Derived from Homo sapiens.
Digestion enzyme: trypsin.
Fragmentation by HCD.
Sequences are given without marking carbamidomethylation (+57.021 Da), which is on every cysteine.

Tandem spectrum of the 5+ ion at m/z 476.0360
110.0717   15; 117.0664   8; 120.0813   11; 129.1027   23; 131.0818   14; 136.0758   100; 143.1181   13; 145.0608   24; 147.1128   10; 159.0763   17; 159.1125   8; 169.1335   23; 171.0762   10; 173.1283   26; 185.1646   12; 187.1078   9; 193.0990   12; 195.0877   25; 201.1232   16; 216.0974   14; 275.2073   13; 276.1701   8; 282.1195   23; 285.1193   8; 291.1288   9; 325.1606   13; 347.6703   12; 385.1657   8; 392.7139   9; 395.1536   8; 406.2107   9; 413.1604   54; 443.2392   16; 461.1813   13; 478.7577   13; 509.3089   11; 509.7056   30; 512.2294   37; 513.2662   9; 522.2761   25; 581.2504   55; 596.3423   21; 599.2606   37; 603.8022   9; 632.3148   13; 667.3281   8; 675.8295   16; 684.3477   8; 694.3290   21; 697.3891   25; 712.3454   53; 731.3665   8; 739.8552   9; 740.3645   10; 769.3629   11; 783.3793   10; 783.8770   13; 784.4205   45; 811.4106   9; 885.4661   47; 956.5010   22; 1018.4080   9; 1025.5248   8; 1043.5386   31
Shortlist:
1. HGSMVSLVSGASGYSATSTSSFKK, probability 99%
Chemical formula: C101H162N28O36S | Calculated monoisotopic mass: 2375.1427 Da | Precursor mass error: +0.4 ppm | Intensity explained: 85% | Bond coverage: 20 of 23 | From protein: Ceramide transfer protein (CERT1, Q9Y5P4) | Position in protein: 130-153 | Taxon: Homo sapiens | Residues the ladder does not order: H1-G2, G10-A11, S21-F22
Annotation:
110.0717   15 [imm(H)]; 117.0664   8 [int GS-CO]; 120.0813   11 [imm(F)]; 129.1027   23 [y1-H2O]; 131.0818   14 [int AS-CO]; 136.0758   100 [imm(Y)]; 143.1181   13 [?]; 145.0608   24 [int GS]; 147.1128   10 [y1]; 159.0763   17 [int AS]; 159.1125   8 [int VS-CO]; 169.1335   23 [?]; 171.0762   10 [?]; 173.1283   26 [int SL-CO]; 185.1646   12 [?]; 187.1078   9 [int VS]; 193.0990   12 [?]; 195.0877   25 [b2]; 201.1232   16 [int SL]; 216.0974   14 [int SGA]; 275.2073   13 [y2]; 276.1701   8 [int FK]; 282.1195   23 [b3]; 285.1193   8 [?]; 291.1288   9 [b6-H2O(2+)]; 325.1606   13 [?]; 347.6703   12 [b7-H2O(2+)]; 385.1657   8 [a4]; 392.7139   9 [y7(2+)]; 395.1536   8 [b4-H2O]; 406.2107   9 [b8(2+)]; 413.1604   54 [b4]; 443.2392   16 [y8(2+)]; 461.1813   13 [?]; 478.7577   13 [y9(2+)]; 509.3089   11 [y4]; 509.7056   30 [?]; 512.2294   37 [b5]; 513.2662   9 [y10-H2O(2+)]; 522.2761   25 [y10(2+)]; 581.2504   55 [b6-H2O]; 596.3423   21 [y5]; 599.2606   37 [b6]; 603.8022   9 [y11(2+)]; 632.3148   13 [y12(2+)]; 667.3281   8 [?]; 675.8295   16 [y13(2+)]; 684.3477   8 [a7]; 694.3290   21 [b7-H2O]; 697.3891   25 [y6]; 712.3454   53 [b7]; 731.3665   8 [?]; 739.8552   9 [y15(2+)]; 740.3645   10 [?]; 769.3629   11 [?]; 783.3793   10 [y16(2+)]; 783.8770   13 [y16(2+) 13C]; 784.4205   45 [y7]; 811.4106   9 [b8]; 885.4661   47 [y8]; 956.5010   22 [y9]; 1018.4080   9 [?]; 1025.5248   8 [y10-H2O]; 1043.5386   31 [y10]